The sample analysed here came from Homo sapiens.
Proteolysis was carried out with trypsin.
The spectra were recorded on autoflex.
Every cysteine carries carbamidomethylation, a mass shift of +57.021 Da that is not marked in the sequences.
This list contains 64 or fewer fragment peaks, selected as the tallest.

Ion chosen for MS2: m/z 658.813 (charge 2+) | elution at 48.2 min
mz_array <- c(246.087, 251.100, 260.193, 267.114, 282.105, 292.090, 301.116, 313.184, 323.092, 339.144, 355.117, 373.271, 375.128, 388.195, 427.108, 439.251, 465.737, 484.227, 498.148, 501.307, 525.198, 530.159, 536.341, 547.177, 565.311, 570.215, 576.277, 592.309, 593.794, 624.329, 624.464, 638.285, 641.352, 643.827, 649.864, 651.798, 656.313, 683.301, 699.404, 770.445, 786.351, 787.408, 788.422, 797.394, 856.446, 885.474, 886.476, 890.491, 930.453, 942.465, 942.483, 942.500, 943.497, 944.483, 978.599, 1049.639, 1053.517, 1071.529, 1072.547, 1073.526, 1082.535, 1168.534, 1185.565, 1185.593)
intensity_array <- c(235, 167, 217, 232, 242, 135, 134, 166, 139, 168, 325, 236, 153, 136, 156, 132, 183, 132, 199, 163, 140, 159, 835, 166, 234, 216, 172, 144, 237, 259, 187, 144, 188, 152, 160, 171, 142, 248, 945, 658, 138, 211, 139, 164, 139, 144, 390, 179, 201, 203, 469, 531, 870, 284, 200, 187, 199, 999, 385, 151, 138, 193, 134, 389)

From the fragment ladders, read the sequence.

Charge 2+ and m/z 658.813 put the neutral mass of the precursor at 1315.611 Da.

The y ions, taken from the C-terminus, build up from water plus a proton (19.018):
y2 260.193: +241.175 = maybe K + L/I; order not shown
y4 536.341: +276.148 = maybe L/I + Y; order not shown
y5 699.404: +163.063 = Y
y6 770.445: +71.041 = A
y7 885.474: +115.029 = D
y8 942.500: +57.026 = G
y9 1071.529: +129.029 = E
y10 1185.565: +114.036 = N
Spacing between the final y ion and MH+: 131.05 = M

b ladder from the N-terminus, baseline proton = 1.007:
b2 246.087: +245.080 = maybe M + N; order not shown
b3 375.128: +129.041 = E
b5 547.177: +172.049 = maybe D + G; order not shown

Putting the steps together: MNEGDAY{276.148}{241.175}. This is not a full sequence.

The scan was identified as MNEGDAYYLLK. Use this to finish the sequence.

276.148: YL, 276.147 by calculation
241.175: LK, 241.179 by calculation
Whole peptide: calculated 1315.612 Da, measured 1315.611.

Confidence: 0.99
Identified fragments: 246.09 [b2], 260.19 [y2], 375.13 [b3], 530.16 [b5-NH3], 536.34 [y4], 547.18 [b5], 699.40 [y5], 770.45 [y6], 885.47 [y7], 942.50 [y8], 1053.52 [y9-H2O], 1071.53 [y9], 1168.53 [y10-NH3], 1185.57 [y10]